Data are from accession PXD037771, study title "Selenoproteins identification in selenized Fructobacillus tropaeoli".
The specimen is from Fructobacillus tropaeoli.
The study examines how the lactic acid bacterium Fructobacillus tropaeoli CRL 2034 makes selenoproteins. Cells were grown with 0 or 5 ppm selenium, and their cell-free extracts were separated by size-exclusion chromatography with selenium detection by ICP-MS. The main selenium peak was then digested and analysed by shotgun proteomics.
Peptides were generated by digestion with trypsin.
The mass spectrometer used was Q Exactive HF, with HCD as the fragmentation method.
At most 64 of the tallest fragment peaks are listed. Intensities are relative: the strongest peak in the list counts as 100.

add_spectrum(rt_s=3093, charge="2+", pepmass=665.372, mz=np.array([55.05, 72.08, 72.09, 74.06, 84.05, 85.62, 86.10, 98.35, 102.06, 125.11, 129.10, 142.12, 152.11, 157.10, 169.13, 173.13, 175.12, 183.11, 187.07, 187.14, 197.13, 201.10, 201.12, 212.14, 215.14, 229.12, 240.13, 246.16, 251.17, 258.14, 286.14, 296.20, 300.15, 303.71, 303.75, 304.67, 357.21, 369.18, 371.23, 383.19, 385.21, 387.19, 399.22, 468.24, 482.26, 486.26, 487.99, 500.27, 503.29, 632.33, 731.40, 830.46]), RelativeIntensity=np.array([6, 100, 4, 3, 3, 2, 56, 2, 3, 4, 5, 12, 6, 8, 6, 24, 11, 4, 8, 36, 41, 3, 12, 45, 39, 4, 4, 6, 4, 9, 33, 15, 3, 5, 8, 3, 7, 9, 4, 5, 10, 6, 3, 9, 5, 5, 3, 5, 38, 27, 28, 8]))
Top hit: LTVGEVVEGTVAR [very strong]
Mods: none
Molecular formula: C57H100N16O20
Share of listed intensity explained: 78%
Peaks accounted for: 72.08 immonium V, 74.06 immonium T, 84.05 immonium E-H2O, 86.10 immonium L/I, 102.06 immonium E, 129.10 internal-VG-CO, 157.10 internal-VG, 173.13 internal-TV-CO, 175.12 y1, 183.11 internal-TV-H2O, 187.07 internal-GE, 187.14 a2, 197.13 b2-H2O, 201.12 internal-TV, 215.14 b2, 229.12 internal-EV, 240.13 internal-TVG-H2O, 246.16 y2, 258.14 internal-TVG, 286.14 internal-VGE, 296.20 b3-H2O, 371.23 b4, 385.21 internal-VGEV, 387.19 internal-TVGE, 482.26 b5-H2O, 500.27 b5, 503.29 y5, 632.33 y6, 731.40 y7, 830.46 y8